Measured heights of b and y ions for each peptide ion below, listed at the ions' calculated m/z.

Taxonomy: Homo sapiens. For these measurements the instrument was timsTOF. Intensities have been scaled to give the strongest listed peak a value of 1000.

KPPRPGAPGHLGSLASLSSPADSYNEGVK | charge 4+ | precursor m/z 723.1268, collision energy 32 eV
498.280 | 1000 <b10++>
540.254 | 981 <y10++>
583.333 | 792 <b12++>
583.770 | 478 <y11++>
627.286 | 459 <y12++>
709.352 | 189 <y6>
762.426 | 484 <b16++>
796.384 | 245 <y7>
818.968 | 277 <b17++>
862.484 | 642 <b18++>
906.000 | 403 <b19++>
911.411 | 459 <y8>
982.448 | 799 <y9>
1047.558 | 836 <b22++>
1079.500 | 220 <y10>
1253.564 | 553 <y12>

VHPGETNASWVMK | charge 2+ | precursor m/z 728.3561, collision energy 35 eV
237.135 | 1000 <b2>
278.153 | 234 <y2>
563.301 | 217 <y4>
621.299 | 98 <b6>
650.333 | 152 <y5>
835.413 | 119 <y7>
893.411 | 155 <b9>
1122.525 | 265 <y10>
1178.559 | 103 <b11>
1219.578 | 253 <y11>

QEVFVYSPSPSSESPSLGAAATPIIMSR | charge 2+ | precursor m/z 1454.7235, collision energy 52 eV
506.276 | 636 <y4>
603.314 | 636 <b5>
619.360 | 758 <y5>
716.412 | 990 <y6>
766.377 | 838 <b6>
817.460 | 394 <y7>
853.409 | 616 <b7>
888.497 | 1000 <y8>

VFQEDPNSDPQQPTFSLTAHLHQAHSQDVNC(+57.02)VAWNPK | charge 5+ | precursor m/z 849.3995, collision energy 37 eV
358.208 | 473 <y3>
375.203 | 368 <b3>
504.245 | 209 <b4>
544.288 | 264 <y4>
615.325 | 405 <y5>
619.272 | 1000 <b5>
709.330 | 464 <y12++>
714.393 | 200 <y6>
716.325 | 482 <b6>
777.860 | 386 <y13++>
830.368 | 273 <b7>
874.424 | 304 <y7>
877.407 | 291 <y15++>
917.400 | 314 <b8>
945.937 | 309 <y16++>
988.467 | 345 <y8>
1032.427 | 159 <b9>
1071.008 | 446 <y18++>
1087.535 | 318 <y9>
1213.593 | 341 <y21++>
1257.538 | 218 <b11>
1385.597 | 209 <b12>

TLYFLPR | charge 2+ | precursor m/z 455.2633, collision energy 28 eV
272.172 | 229 <y2>
385.256 | 93 <y3>
532.324 | 301 <y4>
638.355 | 143 <b5>
695.388 | 1000 <y5>
808.472 | 143 <y6>

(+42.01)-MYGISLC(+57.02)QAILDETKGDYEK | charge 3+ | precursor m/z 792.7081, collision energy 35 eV
337.122 | 368 <b2>
394.143 | 946 <b3>
439.219 | 322 <y3>
485.230 | 360 <y8++>
507.227 | 604 <b4>
542.743 | 1000 <y9++>
554.246 | 310 <y4>
594.259 | 252 <b5>
599.285 | 525 <y10++>
611.267 | 153 <y5>
691.346 | 264 <y12++>
739.362 | 227 <y6>
755.375 | 492 <y13++>
835.391 | 847 <y14++>
891.933 | 252 <y15++>
935.449 | 256 <y16++>
969.452 | 145 <y8>
969.453 | 298 <b17++>
991.991 | 459 <y17++>
995.432 | 442 <b8>
1020.501 | 950 <y18++>
1066.470 | 277 <b9>
1084.479 | 372 <y9>
1102.033 | 285 <y19++>
1197.563 | 273 <y10>
1310.647 | 335 <y11>
1381.685 | 248 <y12>
1509.743 | 190 <y13>

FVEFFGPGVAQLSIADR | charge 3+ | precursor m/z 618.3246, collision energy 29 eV
247.144 | 655 <b2>
376.187 | 286 <b3>
474.267 | 428 <y4>
561.299 | 554 <y5>
563.814 | 839 <y11++>
592.325 | 1000 <y12++>
674.383 | 482 <y6>
727.345 | 351 <b6>
802.442 | 524 <y7>
873.479 | 357 <y8>
881.419 | 298 <b8>
980.488 | 333 <b9>
1029.569 | 447 <y10>
1051.525 | 244 <b10>
1126.621 | 185 <y11>

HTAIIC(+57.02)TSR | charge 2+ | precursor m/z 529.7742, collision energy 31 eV
239.114 | 318 <b2>
310.151 | 289 <b3>
363.199 | 341 <y3>
423.235 | 341 <b4>
523.229 | 182 <y4>
636.313 | 360 <y5>
749.397 | 175 <y6>
797.397 | 302 <b7>
820.435 | 809 <y7>
921.482 | 1000 <y8>

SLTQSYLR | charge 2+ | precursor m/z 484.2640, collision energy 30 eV
288.203 | 247 <y2>
302.171 | 250 <b3>
430.230 | 400 <b4>
451.266 | 527 <y3>
517.262 | 150 <b5>
538.298 | 1000 <y4>
666.357 | 677 <y5>
767.405 | 467 <y6>
793.409 | 333 <b7>
880.489 | 157 <y7>

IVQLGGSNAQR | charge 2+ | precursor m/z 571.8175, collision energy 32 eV
303.178 | 134 <y2>
341.218 | 662 <b3>
488.258 | 205 <y4>
575.290 | 154 <y5>
632.311 | 327 <y6>
655.377 | 102 <b7>
689.333 | 1000 <y7>
802.417 | 336 <y8>
930.475 | 314 <y9>
1029.544 | 129 <y10>

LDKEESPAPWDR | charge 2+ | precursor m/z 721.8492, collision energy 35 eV
476.225 | 1000 <y3>
486.256 | 590 <b4>
573.278 | 393 <y4>
615.298 | 897 <b5>
702.330 | 367 <b6>
741.368 | 692 <y6>
828.400 | 530 <y7>
957.442 | 385 <y8>
1086.485 | 744 <y9>

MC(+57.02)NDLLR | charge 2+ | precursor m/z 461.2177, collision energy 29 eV
288.203 | 49 <y2>
292.078 | 179 <b2>
401.287 | 151 <y3>
406.121 | 89 <b3>
516.314 | 80 <y4>
521.148 | 82 <b4>
630.357 | 608 <y5>
747.316 | 77 <b6>
790.388 | 1000 <y6>